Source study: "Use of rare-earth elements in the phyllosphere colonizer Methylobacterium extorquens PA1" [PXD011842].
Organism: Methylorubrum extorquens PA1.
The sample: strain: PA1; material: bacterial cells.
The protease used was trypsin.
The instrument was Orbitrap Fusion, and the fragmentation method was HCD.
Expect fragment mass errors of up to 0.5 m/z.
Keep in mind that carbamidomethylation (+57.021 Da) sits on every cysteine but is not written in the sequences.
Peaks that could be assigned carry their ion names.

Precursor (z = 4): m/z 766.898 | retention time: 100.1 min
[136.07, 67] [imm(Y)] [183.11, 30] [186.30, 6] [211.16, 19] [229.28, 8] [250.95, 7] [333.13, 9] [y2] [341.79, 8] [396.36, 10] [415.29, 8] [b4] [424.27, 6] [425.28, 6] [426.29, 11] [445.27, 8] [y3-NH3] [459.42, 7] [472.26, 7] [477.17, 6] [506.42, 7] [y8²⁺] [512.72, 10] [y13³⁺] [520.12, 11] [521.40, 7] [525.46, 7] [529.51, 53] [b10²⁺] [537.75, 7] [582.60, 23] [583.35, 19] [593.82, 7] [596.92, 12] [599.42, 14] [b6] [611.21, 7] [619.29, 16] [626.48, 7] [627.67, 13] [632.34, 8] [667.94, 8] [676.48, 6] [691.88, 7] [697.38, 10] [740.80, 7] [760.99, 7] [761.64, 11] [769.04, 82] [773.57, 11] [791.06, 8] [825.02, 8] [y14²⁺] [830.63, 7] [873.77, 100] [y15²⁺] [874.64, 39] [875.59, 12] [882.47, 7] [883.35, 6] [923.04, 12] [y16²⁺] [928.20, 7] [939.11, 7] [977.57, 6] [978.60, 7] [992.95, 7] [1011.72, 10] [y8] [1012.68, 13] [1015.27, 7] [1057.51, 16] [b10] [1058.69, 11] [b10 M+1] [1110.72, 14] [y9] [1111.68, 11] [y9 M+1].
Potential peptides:
- NGDKLATELDYVPLPDNVVGLIHEEWK (0.90)
Cleavages seen: 10 of 26
Neutral mass: 3063.563 Da
Stretches of unproven order: N1-K4, L5-A6, T7-D10, P15-V18, G20-E25, W26-K27